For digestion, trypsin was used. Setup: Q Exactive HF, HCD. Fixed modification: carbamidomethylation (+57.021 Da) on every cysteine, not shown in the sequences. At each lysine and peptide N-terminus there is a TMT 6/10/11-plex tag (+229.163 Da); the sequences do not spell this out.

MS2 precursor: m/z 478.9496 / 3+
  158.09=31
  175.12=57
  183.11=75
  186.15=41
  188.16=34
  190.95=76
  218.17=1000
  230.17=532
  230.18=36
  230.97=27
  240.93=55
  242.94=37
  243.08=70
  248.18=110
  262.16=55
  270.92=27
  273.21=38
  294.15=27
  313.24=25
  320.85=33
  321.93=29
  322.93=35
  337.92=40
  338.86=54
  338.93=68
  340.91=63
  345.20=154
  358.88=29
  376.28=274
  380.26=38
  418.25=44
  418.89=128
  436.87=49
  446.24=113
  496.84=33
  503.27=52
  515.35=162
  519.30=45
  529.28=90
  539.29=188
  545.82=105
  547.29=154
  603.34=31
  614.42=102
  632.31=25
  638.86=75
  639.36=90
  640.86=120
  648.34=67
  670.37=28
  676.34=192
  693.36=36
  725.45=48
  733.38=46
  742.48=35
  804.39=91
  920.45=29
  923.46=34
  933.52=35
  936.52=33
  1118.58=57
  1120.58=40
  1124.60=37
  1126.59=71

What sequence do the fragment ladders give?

The precursor's neutral mass is 1433.827 Da, given m/z 478.9496 and charge 3+.

The b ions, taken from the N-terminus, build up from a proton (1.007):
b1 345.20: +344.19 = D with the terminal +229.16
b2 446.24: +101.04 = T
b3 547.29: +101.05 = T
b4 676.34: +129.05 = E
b5 804.39: +128.05 = Q
Interval from the last b ion to the full peptide (MH+ less H2O): 612.43 = an unread stretch

Result: DTTEQ<612.43>, incomplete where a mass is shown.

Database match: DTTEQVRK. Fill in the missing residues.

VRK[TMT6plex] accounts for the 612.43 gap (calc. 612.427).
Its calculated mass is 1433.824 Da, and the precursor gives 1433.827.

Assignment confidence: firm
Peak identities:
ion	m/z
y1	376.28
y4^2+	380.26
y7^2+	545.82
b1	345.20
b2	446.24
b3	547.29
b4	676.34
b5	804.39
y2-17	515.35
y3-17	614.42
y4-17	742.48
b3-18	529.28
a2	418.25
a3	519.30
a4	648.34
tag ion	230.17